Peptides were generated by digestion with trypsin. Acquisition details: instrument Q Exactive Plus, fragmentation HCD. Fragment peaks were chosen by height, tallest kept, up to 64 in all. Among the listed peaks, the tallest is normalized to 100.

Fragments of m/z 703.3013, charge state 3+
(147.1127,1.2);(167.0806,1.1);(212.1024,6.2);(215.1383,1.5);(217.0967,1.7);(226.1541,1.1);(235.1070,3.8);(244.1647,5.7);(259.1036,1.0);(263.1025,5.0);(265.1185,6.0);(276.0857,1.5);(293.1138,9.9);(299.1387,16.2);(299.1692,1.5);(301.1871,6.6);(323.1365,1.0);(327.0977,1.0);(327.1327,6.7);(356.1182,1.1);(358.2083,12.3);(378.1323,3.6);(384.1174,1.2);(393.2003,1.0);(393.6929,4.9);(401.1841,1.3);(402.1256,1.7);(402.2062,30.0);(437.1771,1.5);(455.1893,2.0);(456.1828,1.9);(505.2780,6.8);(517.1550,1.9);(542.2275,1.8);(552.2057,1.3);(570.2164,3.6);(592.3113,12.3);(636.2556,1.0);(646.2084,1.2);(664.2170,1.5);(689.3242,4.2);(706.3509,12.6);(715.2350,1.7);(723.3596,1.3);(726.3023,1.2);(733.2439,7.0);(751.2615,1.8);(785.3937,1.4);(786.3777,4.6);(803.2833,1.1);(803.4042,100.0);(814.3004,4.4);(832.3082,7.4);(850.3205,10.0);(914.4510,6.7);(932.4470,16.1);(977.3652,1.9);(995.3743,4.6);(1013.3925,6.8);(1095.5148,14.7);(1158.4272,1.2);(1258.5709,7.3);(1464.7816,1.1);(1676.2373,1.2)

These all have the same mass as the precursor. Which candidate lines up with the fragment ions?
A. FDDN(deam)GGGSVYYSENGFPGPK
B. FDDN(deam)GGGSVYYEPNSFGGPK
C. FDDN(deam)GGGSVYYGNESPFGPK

Select B (FDDN(deam)GGGSVYYEPNSFGGPK). Matches among the b and y ions: 12 for A, 17 for B and 12 for C.

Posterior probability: 95%
Annotated peaks: y1 147.1127, internal PN 212.1024, y2-H2O 226.1541, a2 235.1070, y2 244.1647, internal GGGS 259.1036, b2 263.1025, internal YE-CO 265.1185, internal YE 293.1138, internal YY-CO 299.1387, y3 301.1871, internal YY 327.1327, y4 358.2083, b3 378.1323, y8-H2O++ 393.2003, y8-NH3++ 393.6929, y8++ 402.2062, y5 505.2780, y6 592.3113, b7-H2O 646.2084, b7 664.2170, y7-NH3 689.3242, y7 706.3509, b8-H2O 733.2439, y8-H2O 785.3937, y8-NH3 786.3777, y8 803.4042, b9-H2O 832.3082, b9 850.3205, y9 932.4470, b10-H2O 995.3743, b10 1013.3925, y10 1095.5148, b11-H2O 1158.4272, y11 1258.5709